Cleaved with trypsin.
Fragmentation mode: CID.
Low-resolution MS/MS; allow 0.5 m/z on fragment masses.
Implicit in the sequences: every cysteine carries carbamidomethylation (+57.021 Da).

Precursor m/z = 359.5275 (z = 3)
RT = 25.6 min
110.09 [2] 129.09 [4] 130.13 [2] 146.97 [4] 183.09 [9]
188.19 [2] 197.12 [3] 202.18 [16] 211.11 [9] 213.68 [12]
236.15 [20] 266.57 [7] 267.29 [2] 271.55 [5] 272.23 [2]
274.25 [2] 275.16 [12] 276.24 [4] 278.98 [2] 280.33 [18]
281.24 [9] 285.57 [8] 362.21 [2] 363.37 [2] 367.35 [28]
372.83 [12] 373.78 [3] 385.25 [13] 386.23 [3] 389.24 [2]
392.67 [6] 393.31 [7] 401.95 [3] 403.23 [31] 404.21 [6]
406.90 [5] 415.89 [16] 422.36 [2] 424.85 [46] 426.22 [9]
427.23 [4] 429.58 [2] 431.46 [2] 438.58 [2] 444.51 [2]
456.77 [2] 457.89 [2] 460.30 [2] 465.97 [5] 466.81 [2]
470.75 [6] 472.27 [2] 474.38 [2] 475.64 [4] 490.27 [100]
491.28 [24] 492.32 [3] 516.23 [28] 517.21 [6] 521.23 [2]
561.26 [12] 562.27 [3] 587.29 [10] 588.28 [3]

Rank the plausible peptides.
#1 HHQLAPVM[+15.9949]K [confident]

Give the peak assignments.
202.18  b3^2+
275.16  b2
385.25  b3-H2O
403.23  b3
404.21  b3 isotope
490.27  y4
491.28  y4 isotope
516.23  b4
517.21  b4 isotope
561.26  y5
562.27  y5 isotope
587.29  b5
588.28  b5 isotope

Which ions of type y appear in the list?
y4 and y5.

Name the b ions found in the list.
b2, b3, b4 and b5.